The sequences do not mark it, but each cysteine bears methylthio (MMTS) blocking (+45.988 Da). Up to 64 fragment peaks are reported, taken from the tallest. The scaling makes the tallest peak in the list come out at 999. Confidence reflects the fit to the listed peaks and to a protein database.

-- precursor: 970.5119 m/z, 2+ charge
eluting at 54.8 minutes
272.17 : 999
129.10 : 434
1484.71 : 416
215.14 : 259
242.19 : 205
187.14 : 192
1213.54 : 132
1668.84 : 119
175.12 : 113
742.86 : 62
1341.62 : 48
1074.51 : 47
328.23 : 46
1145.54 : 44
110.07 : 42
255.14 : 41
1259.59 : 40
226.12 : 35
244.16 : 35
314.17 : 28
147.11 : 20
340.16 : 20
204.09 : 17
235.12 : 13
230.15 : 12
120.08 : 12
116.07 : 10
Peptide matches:
* TILKPQNASLNTSNADPR (probable)
Error: -1.6 ppm
Explained intensity: 77%
Backbone bonds with an ion: 8 of 17
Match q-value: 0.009
Order not fixed by the main ion series: T1-I2, P5-Q6, S9-D16
Assigned peaks:
272.17 : 999 (y2)
129.10 : 434 (?)
1484.71 : 416 (y14)
215.14 : 259 (b2)
242.19 : 205 (int. LK)
187.14 : 192 (a2)
1213.54 : 132 (?)
1668.84 : 119 (b16)
175.12 : 113 (y1)
742.86 : 62 (y14^2)
1341.62 : 48 (?)
1074.51 : 47 (y10)
328.23 : 46 (b3)
1145.54 : 44 (y11)
110.07 : 42 (?)
255.14 : 41 (y2-NH3)
1259.59 : 40 (y12)
226.12 : 35 (int. PQ)
244.16 : 35 (?)
314.17 : 28 (?)
147.11 : 20 (?)
340.16 : 20 (int. PQN)
204.09 : 17 (?)
235.12 : 13 (?)
230.15 : 12 (?)
120.08 : 12 (?)
116.07 : 10 (?)

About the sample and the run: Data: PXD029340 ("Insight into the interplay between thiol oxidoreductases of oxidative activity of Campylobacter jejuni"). Sampled organism(s): Campylobacter jejuni subsp. jejuni 81116. The sample: strain: 81116; genome: CP000814; material: cells; extract: periplasmic proteins (osmotic shock, TCA precipitation); medium: BHI with 5% fetal bovine serum; time: 16-18 h; setting: microaerobic, 37 °C. Cleaved with trypsin. The peptides were measured on Q Exactive.